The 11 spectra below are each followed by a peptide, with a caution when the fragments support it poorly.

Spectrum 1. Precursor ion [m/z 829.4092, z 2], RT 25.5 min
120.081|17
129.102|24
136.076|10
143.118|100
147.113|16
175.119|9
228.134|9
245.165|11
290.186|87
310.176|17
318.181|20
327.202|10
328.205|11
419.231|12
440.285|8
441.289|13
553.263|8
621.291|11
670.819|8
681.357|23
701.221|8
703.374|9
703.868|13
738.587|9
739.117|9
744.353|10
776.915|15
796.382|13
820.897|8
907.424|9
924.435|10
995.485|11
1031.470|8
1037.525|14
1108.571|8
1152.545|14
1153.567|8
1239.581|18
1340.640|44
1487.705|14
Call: (cam)-LFTSDLQDKNEYK
P(correct): 80%
Identified fragments: 120.081 [Imm-F], 129.102 [y1-H2O], 136.076 [Imm-Y], 143.118 [a1], 147.113 [y1], 290.186 [a2], 310.176 [y2], 318.181 [b2], 419.231 [b3], 553.263 [y4], 621.291 [b5], 670.819 [y11²⁺], 681.357 [y5], 744.353 [y12²⁺], 796.382 [y6], 820.897 [p-NH3²⁺], 907.424 [y7-NH3], 924.435 [y7], 1037.525 [y8], 1152.545 [y9], 1239.581 [y10], 1340.640 [y11], 1487.705 [y12]

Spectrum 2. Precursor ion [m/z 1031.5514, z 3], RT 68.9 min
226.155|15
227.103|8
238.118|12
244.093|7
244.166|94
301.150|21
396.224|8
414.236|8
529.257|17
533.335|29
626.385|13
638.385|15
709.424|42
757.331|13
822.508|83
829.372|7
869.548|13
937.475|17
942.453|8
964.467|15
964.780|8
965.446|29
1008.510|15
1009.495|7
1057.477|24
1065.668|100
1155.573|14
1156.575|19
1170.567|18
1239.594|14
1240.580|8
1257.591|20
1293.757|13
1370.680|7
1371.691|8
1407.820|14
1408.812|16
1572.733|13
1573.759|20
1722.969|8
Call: (cam)-DKLDGNELDLSLSDLNEVPVKELAALPK
P(correct): 35%
Close rivals: DK(cam)LDGNELDLSLSDLNEVPVKELAALPK - 25%; D(cam)KLDGNELDLSLSDLNEVPVKELAALPK - 10%
Identified fragments (first sequence): 226.155 [y2-H2O], 244.093 [NE internal], 244.166 [y2], 301.150 [b2], 396.224 [b3-H2O], 414.236 [b3], 529.257 [b4], 533.335 [y10²⁺], 638.385 [y12-H2O²⁺], 829.372 [b7], 869.548 [y8], 942.453 [b8], 1057.477 [b9], 1065.668 [y10], 1170.567 [b10], 1239.594 [b11-H2O], 1240.580 [b11-NH3], 1257.591 [b11], 1293.757 [y12], 1370.680 [b12], 1371.691 [b12 iso1], 1407.820 [y13], 1408.812 [y13 iso1], 1572.733 [b14], 1722.969 [y16]

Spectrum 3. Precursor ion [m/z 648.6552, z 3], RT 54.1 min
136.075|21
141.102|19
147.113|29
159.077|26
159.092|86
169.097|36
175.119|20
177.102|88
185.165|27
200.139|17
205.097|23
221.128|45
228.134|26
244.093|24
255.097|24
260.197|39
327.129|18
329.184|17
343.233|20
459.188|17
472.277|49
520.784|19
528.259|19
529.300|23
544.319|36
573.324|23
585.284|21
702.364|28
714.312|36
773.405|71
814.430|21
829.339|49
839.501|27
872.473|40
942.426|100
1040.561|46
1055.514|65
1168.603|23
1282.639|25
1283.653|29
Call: GFDQTINLILDESH(cam)ER
P(correct): 55%
Close rivals: GFDQTINLILDESHE(cam)R - 15%
Identified fragments (first sequence): 175.119 [y1], 177.102 [a2], 205.097 [b2], 329.184 [TIN internal], 528.259 [y8²⁺], 714.312 [y5], 829.339 [y6], 942.426 [y7], 1055.514 [y8], 1168.603 [y9], 1282.639 [y10], 1283.653 [y10 iso1]

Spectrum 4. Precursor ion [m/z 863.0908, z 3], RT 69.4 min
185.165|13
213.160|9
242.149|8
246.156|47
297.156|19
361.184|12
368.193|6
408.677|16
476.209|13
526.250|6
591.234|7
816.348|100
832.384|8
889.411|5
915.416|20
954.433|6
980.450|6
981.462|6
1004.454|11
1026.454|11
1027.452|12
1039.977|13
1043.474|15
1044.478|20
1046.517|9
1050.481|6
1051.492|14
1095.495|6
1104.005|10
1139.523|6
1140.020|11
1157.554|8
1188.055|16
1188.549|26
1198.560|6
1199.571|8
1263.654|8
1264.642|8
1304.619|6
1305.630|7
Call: VLPAQATEYAFAFIQVPQDDDAR, carrying a sodium ion in place of a proton (+21.982 Da) at an undetermined site
P(correct): 90%
Identified fragments: 185.165 [a2], 213.160 [b2], 242.149 [IQ internal], 246.156 [y2], 297.156 [PAQ internal], 361.184 [y3], 368.193 [PAQA internal], 408.677 [y7²⁺], 476.209 [y4], 591.234 [y5], 816.348 [y7], 915.416 [y8], 1004.454 [y17²⁺], 1026.454 [y9-NH3], 1027.452 [y9-NH3 iso1], 1039.977 [y18²⁺], 1043.474 [y9], 1044.478 [y9 iso1], 1095.495 [y19-NH3²⁺], 1104.005 [y19²⁺], 1139.523 [y20²⁺], 1140.020 [y20²⁺ iso1], 1188.055 [y21²⁺], 1188.549 [y21²⁺ iso1]

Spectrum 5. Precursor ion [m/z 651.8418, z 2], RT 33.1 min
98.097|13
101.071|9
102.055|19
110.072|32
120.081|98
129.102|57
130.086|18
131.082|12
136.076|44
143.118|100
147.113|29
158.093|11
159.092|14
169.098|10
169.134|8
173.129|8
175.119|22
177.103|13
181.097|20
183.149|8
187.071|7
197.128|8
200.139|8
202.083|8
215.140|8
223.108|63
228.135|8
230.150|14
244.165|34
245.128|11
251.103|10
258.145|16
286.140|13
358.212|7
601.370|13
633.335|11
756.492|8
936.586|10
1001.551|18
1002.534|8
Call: (cam)-IDNSNTPFLPK
P(correct): 30%
Close rivals: ID(cam)NSNTPFLPK - 10%
Identified fragments (first sequence): 120.081 [Imm-F], 129.102 [y1-H2O], 130.086 [y1-NH3], 143.118 [a1], 147.113 [y1], 244.165 [y2], 258.145 [a2], 286.140 [b2], 358.212 [PFL internal], 601.370 [y5]

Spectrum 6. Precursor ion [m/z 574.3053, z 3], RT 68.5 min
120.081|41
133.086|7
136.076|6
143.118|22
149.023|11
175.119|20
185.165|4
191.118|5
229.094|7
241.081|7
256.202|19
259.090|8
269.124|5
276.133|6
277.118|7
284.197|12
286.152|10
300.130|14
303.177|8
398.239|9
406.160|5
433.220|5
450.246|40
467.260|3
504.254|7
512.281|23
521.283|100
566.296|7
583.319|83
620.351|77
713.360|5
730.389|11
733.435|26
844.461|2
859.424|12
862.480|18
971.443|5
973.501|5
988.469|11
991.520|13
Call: (cam)-LLNNAFEELVAFQR
P(correct): 75%
Identified fragments: 120.081 [Imm-F], 143.118 [a1], 175.119 [y1], 229.094 [NN internal], 241.081 [EE-H2O internal], 256.202 [a2], 259.090 [EE internal], 276.133 [FQ internal], 277.118 [FE internal], 284.197 [b2], 286.152 [y2-NH3], 300.130 [NNA internal], 303.177 [y2], 398.239 [b3], 406.160 [FEE internal], 433.220 [y3-NH3], 450.246 [y3], 504.254 [y4-NH3], 512.281 [b4], 521.283 [y4], 566.296 [b5-NH3], 583.319 [b5], 620.351 [y5], 713.360 [b6-NH3], 730.389 [b6], 733.435 [y6], 844.461 [y7-H2O], 859.424 [b7], 862.480 [y7], 971.443 [b8-NH3], 973.501 [y8-H2O], 988.469 [b8], 991.520 [y8]

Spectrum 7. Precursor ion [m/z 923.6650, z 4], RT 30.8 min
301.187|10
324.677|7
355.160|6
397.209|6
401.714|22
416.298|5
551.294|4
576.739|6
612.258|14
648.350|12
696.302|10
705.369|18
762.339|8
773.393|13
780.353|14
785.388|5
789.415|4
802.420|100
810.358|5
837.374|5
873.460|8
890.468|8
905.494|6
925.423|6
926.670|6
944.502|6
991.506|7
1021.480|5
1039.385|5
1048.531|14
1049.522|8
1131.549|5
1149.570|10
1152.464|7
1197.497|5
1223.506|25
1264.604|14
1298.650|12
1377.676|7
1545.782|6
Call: unidentified

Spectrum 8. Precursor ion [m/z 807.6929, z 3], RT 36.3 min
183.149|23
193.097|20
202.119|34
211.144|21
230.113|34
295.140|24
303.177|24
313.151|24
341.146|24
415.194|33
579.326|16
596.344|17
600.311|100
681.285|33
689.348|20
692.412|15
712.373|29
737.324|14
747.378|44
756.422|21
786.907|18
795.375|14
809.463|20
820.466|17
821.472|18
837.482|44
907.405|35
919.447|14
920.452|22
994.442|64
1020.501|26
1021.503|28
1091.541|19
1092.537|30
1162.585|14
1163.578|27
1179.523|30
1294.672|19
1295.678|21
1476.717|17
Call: (cam)-TAGQPEGGPGADFGQSC(cam)FPAEAGR
P(correct): 30%
Identified fragments: 202.119 [a2], 230.113 [b2], 303.177 [y3], 341.146 [PEGG internal], 415.194 [b4], 600.311 [y6], 681.285 [b7-NH3], 737.324 [b8-H2O], 747.378 [y7], 907.405 [y8], 994.442 [y9], 1179.523 [y11]

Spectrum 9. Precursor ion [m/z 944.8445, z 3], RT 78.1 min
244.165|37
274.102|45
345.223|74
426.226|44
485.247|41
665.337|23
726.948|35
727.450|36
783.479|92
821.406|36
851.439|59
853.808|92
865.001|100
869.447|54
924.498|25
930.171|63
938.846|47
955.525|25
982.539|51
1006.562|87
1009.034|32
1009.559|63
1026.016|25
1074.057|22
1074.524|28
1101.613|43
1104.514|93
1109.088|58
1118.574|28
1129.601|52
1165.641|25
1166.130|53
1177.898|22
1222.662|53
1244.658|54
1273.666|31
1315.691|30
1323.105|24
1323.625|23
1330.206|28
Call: TGDVLLAEPADFESLLLSRPVLEGLR and a sodium ion in place of a proton (+21.982 Da), position not fixed by the fragments
P(correct): 40%
Identified fragments: 274.102 [b3], 345.223 [y3], 726.948 [y13²⁺], 727.450 [y13²⁺ iso1], 783.479 [y7], 821.406 [b8], 853.808 [y23³⁺], 865.001 [y15²⁺], 938.846 [p-H2O³⁺], 1006.562 [y18²⁺], 1009.559 [y9-NH3], 1074.057 [b20²⁺], 1104.514 [b11], 1109.088 [y20-NH3²⁺], 1165.641 [y21-NH3²⁺], 1244.658 [b23²⁺]

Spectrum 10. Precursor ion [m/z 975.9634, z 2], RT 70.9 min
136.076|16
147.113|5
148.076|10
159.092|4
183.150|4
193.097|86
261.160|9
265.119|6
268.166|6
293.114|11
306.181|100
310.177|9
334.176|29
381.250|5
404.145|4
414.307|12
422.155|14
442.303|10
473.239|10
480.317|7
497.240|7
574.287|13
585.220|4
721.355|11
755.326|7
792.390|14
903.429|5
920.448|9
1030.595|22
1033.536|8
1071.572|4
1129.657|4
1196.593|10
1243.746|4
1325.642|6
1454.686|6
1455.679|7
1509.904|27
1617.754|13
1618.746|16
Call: (cam)-YLYEEYLQAFTYYK
P(correct): 70%
Identified fragments: 136.076 [Imm-Y], 147.113 [y1], 193.097 [a1], 265.119 [TY internal], 293.114 [YE internal], 306.181 [a2], 310.177 [y2], 334.176 [b2], 404.145 [YEE-H2O internal], 422.155 [YEE internal], 473.239 [y3], 497.240 [b3], 574.287 [y4], 585.220 [YEEY internal], 721.355 [y5], 755.326 [b5], 792.390 [y6], 903.429 [y7-NH3], 920.448 [y7], 1033.536 [y8], 1196.593 [y9], 1325.642 [y10], 1454.686 [y11], 1455.679 [y11 iso1], 1617.754 [y12], 1618.746 [y12 iso1]

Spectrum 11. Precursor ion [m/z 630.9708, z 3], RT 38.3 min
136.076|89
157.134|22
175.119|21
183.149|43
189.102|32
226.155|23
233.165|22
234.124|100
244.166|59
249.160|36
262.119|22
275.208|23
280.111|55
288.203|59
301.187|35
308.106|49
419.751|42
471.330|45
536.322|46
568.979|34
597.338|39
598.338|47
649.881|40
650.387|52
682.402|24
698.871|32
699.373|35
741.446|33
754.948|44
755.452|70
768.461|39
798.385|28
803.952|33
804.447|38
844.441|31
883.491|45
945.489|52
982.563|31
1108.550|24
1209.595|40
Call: (cam)-GFC(cam)FITYTDEEPVKK
P(correct): 65%
Identified fragments: 136.076 [Imm-Y], 234.124 [a2], 262.119 [b2], 275.208 [y2], 471.330 [y4], 844.441 [y7], 945.489 [y8], 1108.550 [y9], 1209.595 [y10]

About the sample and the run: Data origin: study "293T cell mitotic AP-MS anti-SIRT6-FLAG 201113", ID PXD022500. Source species: Homo sapiens. The study asks how SIRT6 and the anaphase-promoting complex (APC/C) regulate each other during mitosis. HEK293T cells stably expressing FLAG-tagged SIRT6 or an empty vector were arrested in mitosis with paclitaxel, and anti-FLAG immunoprecipitates were analysed by affinity purification mass spectrometry to find SIRT6 interaction partners. The sample: strain: HEK293T; material: cells; treatment: paclitaxel (mitotic arrest); time: mitosis; medium: DMEM with 10% fetal bovine serum; extract: anti-FLAG immunoprecipitation, in-gel digest. The proteins underwent trypsin digestion. Instrument and fragmentation method: Q Exactive HF, HCD.